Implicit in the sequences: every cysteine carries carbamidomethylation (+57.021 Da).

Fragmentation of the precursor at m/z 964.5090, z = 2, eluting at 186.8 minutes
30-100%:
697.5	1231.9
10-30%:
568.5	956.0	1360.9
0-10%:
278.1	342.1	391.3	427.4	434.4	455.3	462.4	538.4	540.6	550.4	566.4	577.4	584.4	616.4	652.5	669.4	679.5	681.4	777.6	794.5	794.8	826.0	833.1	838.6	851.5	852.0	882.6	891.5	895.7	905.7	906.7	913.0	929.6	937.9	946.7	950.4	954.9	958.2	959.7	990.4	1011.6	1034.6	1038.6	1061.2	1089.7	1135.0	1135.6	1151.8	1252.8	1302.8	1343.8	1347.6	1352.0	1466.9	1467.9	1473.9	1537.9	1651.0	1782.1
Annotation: y2 278.1; y3 391.3; y4 462.4; y5 577.4; y8 905.7; y11 1231.9; y11(2+) 616.4; y12 1360.9; y13 1473.9; b3 342.1; b4 455.3; b5 568.5; b6 697.5; b7 794.5; b10 1151.8; b11 1252.8; b12 1352.0; b13 1466.9; b14 1537.9; b15 1651.0; b6-H2O 679.5; a4 427.4; a6 669.4; b13 M+1 1467.9
Proposed peptide: LLDILEPTQQTVDALMK (99%)
Mods: none; Calculated monoisotopic mass: 1927.0336 Da; Share of listed intensity explained: 69%; Backbone bonds with an ion: 12 of 16; Measured neutral mass: 1927.003 Da; Residues whose order the peaks leave open: L1-D3, T8-Q9, M16-K17

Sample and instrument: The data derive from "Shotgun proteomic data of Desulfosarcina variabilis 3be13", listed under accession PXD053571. Species: Desulfosarcina variabilis str. Montpellier. Sample details: strain: 3be13; material: cell pellet. The proteins underwent trypsin digestion. Instrument for these spectra: Bruker Daltonics amaZon series. The fragment scans are low resolution (about ±0.5 m/z).